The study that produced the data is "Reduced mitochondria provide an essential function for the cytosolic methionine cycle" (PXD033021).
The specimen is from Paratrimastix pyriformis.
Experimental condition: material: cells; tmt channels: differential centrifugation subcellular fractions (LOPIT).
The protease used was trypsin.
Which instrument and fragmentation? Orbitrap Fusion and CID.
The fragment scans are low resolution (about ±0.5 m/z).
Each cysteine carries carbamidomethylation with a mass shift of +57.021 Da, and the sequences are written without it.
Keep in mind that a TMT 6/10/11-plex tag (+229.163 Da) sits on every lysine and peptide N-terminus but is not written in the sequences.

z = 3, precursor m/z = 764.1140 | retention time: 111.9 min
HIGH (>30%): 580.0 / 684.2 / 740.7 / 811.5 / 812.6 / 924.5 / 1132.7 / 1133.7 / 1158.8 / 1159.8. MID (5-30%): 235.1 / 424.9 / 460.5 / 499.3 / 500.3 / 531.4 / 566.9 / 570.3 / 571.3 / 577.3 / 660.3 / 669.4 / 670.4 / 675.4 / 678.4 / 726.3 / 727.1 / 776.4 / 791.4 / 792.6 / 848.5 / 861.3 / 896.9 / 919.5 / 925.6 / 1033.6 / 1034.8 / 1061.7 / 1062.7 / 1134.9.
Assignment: YIATIGANVPHIAAVAPVQR
Confidence: 0.99
PTMs: only the fixed ones | Elemental formula: C102[13C]4H173N28[15N]O27 | Bonds covered: 14 of 19 | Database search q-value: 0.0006 | Source protein: Narbonolide/10-deoxymethynolide synthase PikA1 (PAPYR_8948, A0ABQ8U9J5) | Order not shown by the fragments: Y1-A3, P17-R20
Ion assignments:
811.5	y8 or b14^2
740.7	b12^2
684.2	b11^2
580.0	y11^2
1132.7	b9
1158.8	y11
1133.7	b9+i
1159.8	y11+i
924.5	y9
566.9	b9^2
896.9	b16^2
570.3	y5
1033.6	b8
861.3	b15^2
669.4	y6
499.3	y4
1034.8	b8+i
678.4	b4
925.6	y9+i
776.4	b13^2
791.4	b5
424.9	b6^2
571.3	y5+i
1061.7	y10
660.3	b4-H2O
919.5	b7
792.6	b5+i
848.5	b6
500.3	y4+i
1062.7	y10+i
531.4	y10^2
460.5	b7^2
577.3	b3